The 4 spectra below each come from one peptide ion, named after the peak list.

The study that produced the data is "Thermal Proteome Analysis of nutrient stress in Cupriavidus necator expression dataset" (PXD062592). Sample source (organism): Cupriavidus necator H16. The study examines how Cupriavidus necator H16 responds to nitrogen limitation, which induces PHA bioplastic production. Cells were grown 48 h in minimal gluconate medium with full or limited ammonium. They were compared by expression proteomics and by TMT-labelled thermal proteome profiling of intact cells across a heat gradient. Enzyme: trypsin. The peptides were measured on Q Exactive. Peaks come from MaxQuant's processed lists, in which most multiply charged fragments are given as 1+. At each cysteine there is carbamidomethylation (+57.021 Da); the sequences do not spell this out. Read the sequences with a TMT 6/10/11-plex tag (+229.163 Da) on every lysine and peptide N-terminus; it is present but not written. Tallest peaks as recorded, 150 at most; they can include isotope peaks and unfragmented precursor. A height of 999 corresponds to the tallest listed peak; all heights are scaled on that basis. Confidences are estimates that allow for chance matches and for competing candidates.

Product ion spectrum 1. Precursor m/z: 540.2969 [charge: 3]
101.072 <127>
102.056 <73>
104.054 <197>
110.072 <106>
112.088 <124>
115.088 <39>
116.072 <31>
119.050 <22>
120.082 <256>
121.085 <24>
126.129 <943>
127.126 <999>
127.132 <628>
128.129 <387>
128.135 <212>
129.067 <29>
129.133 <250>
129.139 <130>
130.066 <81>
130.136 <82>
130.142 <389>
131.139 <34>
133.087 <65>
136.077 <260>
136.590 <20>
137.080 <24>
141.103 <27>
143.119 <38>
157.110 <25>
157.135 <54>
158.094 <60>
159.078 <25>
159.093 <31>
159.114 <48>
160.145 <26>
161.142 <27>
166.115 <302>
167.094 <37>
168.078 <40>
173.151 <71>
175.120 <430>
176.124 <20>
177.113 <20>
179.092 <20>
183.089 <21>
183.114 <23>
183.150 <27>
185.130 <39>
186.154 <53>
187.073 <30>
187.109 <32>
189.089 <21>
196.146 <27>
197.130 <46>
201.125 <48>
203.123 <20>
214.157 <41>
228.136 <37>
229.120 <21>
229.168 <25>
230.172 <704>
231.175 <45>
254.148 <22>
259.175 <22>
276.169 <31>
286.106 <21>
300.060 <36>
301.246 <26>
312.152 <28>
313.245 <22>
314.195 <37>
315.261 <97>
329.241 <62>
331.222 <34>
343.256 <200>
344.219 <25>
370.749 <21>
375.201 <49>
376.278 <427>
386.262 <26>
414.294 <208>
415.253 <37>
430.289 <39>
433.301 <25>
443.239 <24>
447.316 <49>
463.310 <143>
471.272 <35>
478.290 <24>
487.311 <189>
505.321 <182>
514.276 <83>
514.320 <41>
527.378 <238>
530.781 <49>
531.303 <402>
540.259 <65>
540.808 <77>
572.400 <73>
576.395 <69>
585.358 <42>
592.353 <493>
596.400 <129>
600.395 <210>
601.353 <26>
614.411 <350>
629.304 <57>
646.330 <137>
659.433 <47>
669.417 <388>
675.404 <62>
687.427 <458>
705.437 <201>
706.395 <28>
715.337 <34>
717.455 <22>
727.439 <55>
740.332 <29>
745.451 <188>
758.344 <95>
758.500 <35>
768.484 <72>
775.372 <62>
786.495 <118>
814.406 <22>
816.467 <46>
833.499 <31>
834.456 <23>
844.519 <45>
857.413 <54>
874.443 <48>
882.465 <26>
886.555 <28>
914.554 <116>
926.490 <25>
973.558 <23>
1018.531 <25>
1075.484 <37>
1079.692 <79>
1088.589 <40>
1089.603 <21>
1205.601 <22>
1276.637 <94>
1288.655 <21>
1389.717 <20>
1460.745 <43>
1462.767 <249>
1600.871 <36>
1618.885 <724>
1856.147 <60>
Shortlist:
* IALSMVEDAERR, 99%
Ions assigned:
102.056,Imm-E
104.054,Imm-M
112.088,Imm-R-17
126.129,reporter ion
127.126,reporter ion
127.132,reporter ion
128.129,reporter ion
128.135,reporter ion
129.133,reporter ion
129.139,reporter ion
130.136,reporter ion
130.142,reporter ion
131.139,reporter ion
157.110,y1-18
158.094,y1-17
166.115,y2(2+)
175.120,y1
176.124,y1 13C
230.172,tag ion
231.175,tag ion 13C
314.195,y2-17
315.261,a1
331.222,y2
343.256,b1
414.294,b2
443.239,y3-17
514.276,y4-17
527.378,b3
531.303,y4
596.400,b4-18
614.411,b4
629.304,y5-17
646.330,y5
717.455,a5
727.439,b5-18
745.451,b5
758.344,y6-17
775.372,y6
844.519,b6
857.413,y7-17
874.443,y7
973.558,b7
1075.484,y9-17
1088.589,b8
1205.601,y10
1276.637,y11
1618.885,p

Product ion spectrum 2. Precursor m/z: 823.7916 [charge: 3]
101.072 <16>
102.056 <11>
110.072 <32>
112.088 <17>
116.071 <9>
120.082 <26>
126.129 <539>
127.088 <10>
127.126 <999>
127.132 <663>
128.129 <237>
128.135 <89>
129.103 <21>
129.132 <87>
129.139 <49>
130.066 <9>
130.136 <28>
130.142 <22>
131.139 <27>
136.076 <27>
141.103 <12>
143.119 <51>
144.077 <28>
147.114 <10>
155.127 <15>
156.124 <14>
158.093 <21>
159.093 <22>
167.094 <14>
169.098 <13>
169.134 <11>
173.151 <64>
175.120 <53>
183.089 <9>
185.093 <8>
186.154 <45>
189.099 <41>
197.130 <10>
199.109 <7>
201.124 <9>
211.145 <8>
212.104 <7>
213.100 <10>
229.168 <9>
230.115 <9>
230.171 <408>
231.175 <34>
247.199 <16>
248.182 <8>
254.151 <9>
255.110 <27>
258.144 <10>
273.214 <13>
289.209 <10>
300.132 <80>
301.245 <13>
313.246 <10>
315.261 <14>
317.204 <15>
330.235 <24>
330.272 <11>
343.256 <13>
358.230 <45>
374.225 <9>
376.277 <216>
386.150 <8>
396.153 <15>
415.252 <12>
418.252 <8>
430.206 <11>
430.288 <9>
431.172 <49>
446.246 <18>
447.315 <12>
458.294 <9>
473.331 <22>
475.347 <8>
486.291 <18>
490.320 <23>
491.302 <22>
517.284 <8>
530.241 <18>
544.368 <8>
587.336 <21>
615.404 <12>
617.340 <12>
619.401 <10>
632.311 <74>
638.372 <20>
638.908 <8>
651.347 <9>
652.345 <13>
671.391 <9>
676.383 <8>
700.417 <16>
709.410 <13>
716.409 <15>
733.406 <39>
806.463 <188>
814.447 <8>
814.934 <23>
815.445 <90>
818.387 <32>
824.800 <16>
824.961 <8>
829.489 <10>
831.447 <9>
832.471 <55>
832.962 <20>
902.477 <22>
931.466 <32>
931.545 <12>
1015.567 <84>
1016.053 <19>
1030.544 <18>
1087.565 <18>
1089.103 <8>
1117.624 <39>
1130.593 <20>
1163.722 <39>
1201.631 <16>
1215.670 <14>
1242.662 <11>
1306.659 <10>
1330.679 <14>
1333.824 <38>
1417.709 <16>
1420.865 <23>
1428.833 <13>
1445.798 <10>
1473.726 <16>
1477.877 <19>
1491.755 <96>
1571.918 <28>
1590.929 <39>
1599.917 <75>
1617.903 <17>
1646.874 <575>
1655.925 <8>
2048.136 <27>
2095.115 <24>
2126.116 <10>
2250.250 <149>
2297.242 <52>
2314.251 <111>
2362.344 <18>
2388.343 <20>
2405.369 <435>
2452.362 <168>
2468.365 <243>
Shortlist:
* QGATLDSM[+15.9949]SGLKPAFDK, 99%
Ions assigned:
101.072,Imm-Q
120.082,Imm-F
126.129,reporter ion
127.126,reporter ion
127.132,reporter ion
128.129,reporter ion
128.135,reporter ion
129.132,reporter ion
129.139,reporter ion
130.136,reporter ion
130.142,reporter ion
131.139,reporter ion
212.104,int(GAT-18)
230.115,int(GAT)
230.171,tag ion
231.175,tag ion 13C
258.144,int(SGL)
330.235,a1
358.230,b1
376.277,y1
415.252,b2
458.294,a3
486.291,b3
491.302,y2
587.336,b4
615.404,int(SGLK)
638.372,y3
638.908,y7(2+)
700.417,b5
709.410,y4
806.463,y5
815.445,b6
832.471,b12(2+)
902.477,b7
1163.722,y6
1242.662,b11-64
1306.659,b11
1333.824,y8
1420.865,y9
1590.929,y11-64
1599.917,b12-64
1646.874,b12-17
2048.136,y16-64
2095.115,y16-17

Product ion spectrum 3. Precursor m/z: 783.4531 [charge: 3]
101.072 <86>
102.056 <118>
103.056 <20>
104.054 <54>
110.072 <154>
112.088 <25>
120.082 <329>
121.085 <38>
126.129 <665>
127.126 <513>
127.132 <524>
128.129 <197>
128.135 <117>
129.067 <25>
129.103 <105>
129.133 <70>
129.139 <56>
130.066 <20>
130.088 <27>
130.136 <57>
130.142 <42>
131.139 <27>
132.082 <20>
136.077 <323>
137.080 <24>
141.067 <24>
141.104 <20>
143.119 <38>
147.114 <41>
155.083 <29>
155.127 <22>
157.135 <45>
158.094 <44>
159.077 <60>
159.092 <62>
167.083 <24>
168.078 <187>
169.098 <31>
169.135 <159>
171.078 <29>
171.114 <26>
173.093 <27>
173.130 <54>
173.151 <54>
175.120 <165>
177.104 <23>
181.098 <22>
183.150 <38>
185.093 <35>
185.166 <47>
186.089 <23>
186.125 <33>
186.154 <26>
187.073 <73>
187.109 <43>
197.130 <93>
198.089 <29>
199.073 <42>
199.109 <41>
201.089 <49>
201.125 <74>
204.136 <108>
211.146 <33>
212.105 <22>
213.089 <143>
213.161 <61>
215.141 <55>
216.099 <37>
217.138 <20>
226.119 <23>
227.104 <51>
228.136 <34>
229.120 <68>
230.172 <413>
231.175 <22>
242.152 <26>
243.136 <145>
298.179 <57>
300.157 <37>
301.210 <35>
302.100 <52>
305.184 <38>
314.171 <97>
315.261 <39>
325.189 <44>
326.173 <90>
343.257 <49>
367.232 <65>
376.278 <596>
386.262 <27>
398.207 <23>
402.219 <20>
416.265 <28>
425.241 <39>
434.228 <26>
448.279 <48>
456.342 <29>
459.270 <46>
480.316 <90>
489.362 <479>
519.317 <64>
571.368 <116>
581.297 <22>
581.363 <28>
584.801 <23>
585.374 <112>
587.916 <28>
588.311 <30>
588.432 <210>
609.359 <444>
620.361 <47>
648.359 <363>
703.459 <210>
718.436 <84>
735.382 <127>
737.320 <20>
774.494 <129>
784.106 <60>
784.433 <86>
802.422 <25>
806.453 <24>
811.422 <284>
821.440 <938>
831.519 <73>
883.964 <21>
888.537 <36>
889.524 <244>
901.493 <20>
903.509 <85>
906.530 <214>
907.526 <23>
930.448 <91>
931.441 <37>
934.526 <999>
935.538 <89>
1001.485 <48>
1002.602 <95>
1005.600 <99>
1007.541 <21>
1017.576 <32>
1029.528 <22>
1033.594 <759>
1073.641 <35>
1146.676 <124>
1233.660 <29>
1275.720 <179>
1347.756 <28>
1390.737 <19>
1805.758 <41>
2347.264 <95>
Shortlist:
* HLEPDIVLEAIDADVIK, 99%
Ions assigned:
102.056,Imm-E
110.072,Imm-H
126.129,reporter ion
127.126,reporter ion
127.132,reporter ion
128.129,reporter ion
128.135,reporter ion
129.133,reporter ion
129.139,reporter ion
130.136,reporter ion
130.142,reporter ion
131.139,reporter ion
159.077,int(DA-28)
173.093,int(EA-28)
185.093,int(PD-28)
185.166,int(IV-28)
187.073,int(DA)
199.109,int(EP-28)
201.089,int(EA)
201.125,int(DI-28)
213.089,int(PD)
213.161,int(IV)
215.141,int(LE-28)
227.104,int(EP)
229.120,int(DI)
230.172,tag ion
231.175,tag ion 13C
243.136,int(LE)
300.157,int(AID)
302.100,int(DAD)
305.184,b3(2+)
314.171,int(LEA)
326.173,int(PDI)
367.232,b1
376.278,y1
402.219,b5-18(2+)
425.241,int(PDIV)
480.316,b2
489.362,y2
581.363,a3
588.432,y3
609.359,b3
703.459,y4
774.494,y5
821.440,b5
889.524,y6
906.530,a6
907.526,a6 13C
934.526,b6
1002.602,y7
1005.600,a7
1033.594,b7
1073.641,y8
1146.676,b8
1275.720,b9

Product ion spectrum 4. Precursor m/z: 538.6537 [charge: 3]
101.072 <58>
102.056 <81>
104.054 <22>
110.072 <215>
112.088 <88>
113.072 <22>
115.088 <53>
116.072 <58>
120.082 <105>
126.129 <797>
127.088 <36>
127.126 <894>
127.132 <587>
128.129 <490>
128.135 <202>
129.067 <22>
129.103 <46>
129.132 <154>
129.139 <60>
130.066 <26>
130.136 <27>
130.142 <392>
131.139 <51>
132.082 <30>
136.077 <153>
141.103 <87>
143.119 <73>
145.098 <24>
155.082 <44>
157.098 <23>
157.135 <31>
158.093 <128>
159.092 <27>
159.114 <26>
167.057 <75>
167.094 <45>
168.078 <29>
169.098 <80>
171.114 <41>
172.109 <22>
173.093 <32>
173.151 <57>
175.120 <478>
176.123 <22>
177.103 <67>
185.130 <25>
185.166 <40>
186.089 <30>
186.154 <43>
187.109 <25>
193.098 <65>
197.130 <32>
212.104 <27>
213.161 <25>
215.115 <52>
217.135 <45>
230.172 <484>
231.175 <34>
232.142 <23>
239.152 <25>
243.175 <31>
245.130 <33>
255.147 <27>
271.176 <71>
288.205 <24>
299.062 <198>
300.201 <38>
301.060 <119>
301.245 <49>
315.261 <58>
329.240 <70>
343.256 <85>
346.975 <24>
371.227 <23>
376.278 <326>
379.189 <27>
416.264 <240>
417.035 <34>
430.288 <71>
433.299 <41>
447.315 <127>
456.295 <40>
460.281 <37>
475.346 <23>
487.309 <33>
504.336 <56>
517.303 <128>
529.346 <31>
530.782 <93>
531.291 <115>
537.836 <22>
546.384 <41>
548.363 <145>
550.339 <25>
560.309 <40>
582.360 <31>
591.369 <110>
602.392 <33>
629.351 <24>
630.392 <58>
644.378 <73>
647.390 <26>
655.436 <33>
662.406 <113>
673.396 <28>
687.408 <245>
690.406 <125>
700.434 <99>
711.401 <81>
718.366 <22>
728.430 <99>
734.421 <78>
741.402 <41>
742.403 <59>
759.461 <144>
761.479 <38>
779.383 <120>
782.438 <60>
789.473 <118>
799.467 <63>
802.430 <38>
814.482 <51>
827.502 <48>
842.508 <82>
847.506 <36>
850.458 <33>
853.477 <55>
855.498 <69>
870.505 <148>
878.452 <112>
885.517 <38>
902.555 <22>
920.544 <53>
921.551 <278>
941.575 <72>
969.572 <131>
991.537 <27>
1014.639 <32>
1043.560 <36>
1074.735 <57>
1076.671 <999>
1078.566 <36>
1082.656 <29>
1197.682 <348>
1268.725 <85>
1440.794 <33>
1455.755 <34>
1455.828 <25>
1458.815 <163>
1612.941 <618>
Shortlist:
* VMGIGPAPASQK, 90%
Ions assigned:
101.072,Imm-Q
104.054,Imm-M
126.129,reporter ion
127.126,reporter ion
127.132,reporter ion
128.129,reporter ion
128.135,reporter ion
129.132,reporter ion
129.139,reporter ion
130.136,reporter ion
130.142,reporter ion
131.139,reporter ion
230.172,tag ion
231.175,tag ion 13C
301.245,a1
329.240,b1
371.227,y5-18(2+)
376.278,y1
460.281,b2
487.309,y2-17
504.336,y2
517.303,b3
591.369,y3
602.392,a4
630.392,b4
662.406,y4
687.408,b5
759.461,y5
827.502,a7
855.498,b7